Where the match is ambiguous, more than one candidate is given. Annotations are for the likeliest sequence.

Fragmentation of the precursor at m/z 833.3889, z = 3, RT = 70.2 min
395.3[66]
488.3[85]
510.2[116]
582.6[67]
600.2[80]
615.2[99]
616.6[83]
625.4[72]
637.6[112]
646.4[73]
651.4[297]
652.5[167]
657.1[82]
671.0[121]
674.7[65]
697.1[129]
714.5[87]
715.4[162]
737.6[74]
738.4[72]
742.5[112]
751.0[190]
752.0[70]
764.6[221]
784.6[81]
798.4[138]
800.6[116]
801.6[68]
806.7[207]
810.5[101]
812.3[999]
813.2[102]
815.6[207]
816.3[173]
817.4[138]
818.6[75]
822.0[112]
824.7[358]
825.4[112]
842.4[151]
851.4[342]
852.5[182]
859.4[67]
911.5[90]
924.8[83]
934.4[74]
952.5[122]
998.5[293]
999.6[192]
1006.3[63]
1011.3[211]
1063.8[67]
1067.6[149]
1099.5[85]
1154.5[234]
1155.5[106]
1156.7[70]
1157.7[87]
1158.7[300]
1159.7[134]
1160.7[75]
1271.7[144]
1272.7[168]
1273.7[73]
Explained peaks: y4 488.3 | y5 651.4 | y6 764.6 | y7 851.4 | y8 998.5 | y9 1158.7 | y10 1271.7 | y16 2+ 1011.3 | y16 3+ 674.7 | y19 3+ 784.6 | b5 615.2 | b7 842.4 | b9 1099.5 | b11 2+ 671.0 | b12 2+ 751.0 | b13 2+ 824.7 | b15 2+ 924.8 | b16 2+ 1006.3 | b7-NH3 825.4 | b8-H2O 952.5 | b13-H2O 2+ 815.6 | y5 isotope 652.5 | y7 isotope 852.5 | y8 isotope 999.6 | y9 isotope 1159.7
Possible peptides:
1. M(+15.99)SDQHNLKEQLC(+57.02)FSLYNAQR	very high
Modified residues: oxidation on M1 and carbamidomethylation on C12; Mass error: -1.2 ppm; Backbone bonds with an ion: 12 of 19; Species: Staphylococcus aureus; Neutral mass: 2497.145 Da; Residues whose order the peaks leave open: S2-Q4, N6-L7, K8-E9, N17-R20

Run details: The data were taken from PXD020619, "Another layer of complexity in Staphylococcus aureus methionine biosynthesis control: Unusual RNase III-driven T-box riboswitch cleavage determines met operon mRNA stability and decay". Sampled organism(s): Staphylococcus aureus subsp. aureus str. Newman. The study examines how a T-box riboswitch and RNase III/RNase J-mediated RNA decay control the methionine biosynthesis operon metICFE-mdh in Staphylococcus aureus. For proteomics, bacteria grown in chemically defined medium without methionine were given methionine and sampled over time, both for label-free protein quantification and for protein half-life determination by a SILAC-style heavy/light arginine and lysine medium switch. Recorded for this sample: strain: Newman; material: cells; medium: chemically defined medium without methionine; treatment: methionine addition after methionine deprivation; dose: 10 mM methionine; time: 60 min after methionine addition; method: Orbitrap Elite, label-free. Digestion enzyme: trypsin. Precursors were fragmented using CID. Low-resolution MS/MS; allow 0.5 m/z on fragment masses.